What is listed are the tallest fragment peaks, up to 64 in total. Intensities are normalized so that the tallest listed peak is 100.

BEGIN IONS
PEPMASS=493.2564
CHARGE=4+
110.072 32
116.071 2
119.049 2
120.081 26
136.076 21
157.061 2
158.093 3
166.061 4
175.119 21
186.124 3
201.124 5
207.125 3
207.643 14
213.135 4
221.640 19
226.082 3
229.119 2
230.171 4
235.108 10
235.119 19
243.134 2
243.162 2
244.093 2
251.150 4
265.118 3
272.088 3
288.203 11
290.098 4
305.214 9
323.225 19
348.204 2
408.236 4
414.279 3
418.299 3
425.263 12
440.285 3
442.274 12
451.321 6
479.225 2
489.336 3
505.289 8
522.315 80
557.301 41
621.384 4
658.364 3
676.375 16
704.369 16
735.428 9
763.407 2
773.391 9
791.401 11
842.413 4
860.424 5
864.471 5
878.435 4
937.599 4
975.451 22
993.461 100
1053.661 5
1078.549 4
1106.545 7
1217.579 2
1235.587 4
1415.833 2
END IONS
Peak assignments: y1 +R at 175.12; y2 +L at 288.20; y3 +H at 425.26; y3^2 at 213.14; y4 +P at 522.32; y5 +V at 621.38; y6 +N at 735.43; y7 +E at 864.47; b1 +[TMTpro]-H at 442.27; b1^2 at 221.64; b2 +D at 557.30; b3 +F at 704.37; b4 +S at 791.40; b5 +S at 878.44; b6 +D at 993.46; b7 +L at 1106.55; b8 +E at 1235.59; y1-NH3 at 158.09; y3-NH3 at 408.24; y4-NH3 at 505.29; b5-H2O at 860.42; b6-H2O at 975.45; b8-H2O at 1217.58; a1 at 414.28; a3 at 676.38; a4 at 763.41; a7 at 1078.55; internal-DL-CO at 201.12; internal-PH-CO at 207.13; internal-EN-H2O at 226.08; internal-DL at 229.12; internal-FS at 235.11; internal-PH at 235.12; internal-LE at 243.13; internal-EN at 244.09; internal-HL at 251.15; internal-SSD-H2O at 272.09; internal-SSD at 290.10; internal-PHL at 348.20; Imm-H at 110.07; Imm-F at 120.08; whole tag at 305.21
Candidate peptides:
- [TMTpro]-HDFSSDLENVPHLR	99%
PTMs: a TMTpro tag on the N-terminus | Formula: C80[13C]7H133N23[15N]2O27 | From protein: Prolargin (PRELP, P51888) | Residues: 340-353 | Organism: Homo sapiens

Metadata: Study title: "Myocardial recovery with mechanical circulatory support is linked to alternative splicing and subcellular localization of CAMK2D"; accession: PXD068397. Sample: Homo sapiens. The proteins underwent trypsin digestion. Spectra from Q Exactive HF-X. Multiply charged fragments may be listed at their singly charged m/z, since the data were charge-deconvoluted.